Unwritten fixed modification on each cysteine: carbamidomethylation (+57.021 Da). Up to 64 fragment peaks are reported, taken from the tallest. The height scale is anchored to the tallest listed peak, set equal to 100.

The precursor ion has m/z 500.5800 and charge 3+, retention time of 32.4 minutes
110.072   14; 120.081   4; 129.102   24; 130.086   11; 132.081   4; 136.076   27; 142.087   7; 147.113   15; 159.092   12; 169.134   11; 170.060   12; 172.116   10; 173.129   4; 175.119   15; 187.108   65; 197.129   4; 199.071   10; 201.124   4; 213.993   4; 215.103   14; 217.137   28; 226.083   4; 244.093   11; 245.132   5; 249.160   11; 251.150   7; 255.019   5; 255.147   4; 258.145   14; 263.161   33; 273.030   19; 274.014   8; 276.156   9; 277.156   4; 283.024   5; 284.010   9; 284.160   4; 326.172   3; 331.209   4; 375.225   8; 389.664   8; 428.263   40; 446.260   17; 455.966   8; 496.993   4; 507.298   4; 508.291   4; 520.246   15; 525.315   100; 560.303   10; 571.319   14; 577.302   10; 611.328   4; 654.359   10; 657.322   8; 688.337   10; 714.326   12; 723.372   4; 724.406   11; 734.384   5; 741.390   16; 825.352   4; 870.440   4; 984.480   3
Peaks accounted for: y1 175.119 | a2 187.108 | b2 215.103 | y5++ 263.161 | y3 331.209 | y4 428.263 | y5-NH3 508.291 | y5 525.315 | y6 654.359 | y7 741.390 | y8 870.440 | y9 984.480
Suggested sequence: DVTSLNESEPPGVR (fairly confident)
Mods: none | Error: -5.4 ppm | Matched intensity: 39% | Bond coverage: 9 of 13 | Species: Homo sapiens | Precursor neutral mass: 1498.718 Da | Order not fixed by the main ion series: D1-V2, T3-L5, G12-V13

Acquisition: The sample material stems from Homo sapiens. The digesting enzyme was trypsin. Dissociation method: HCD.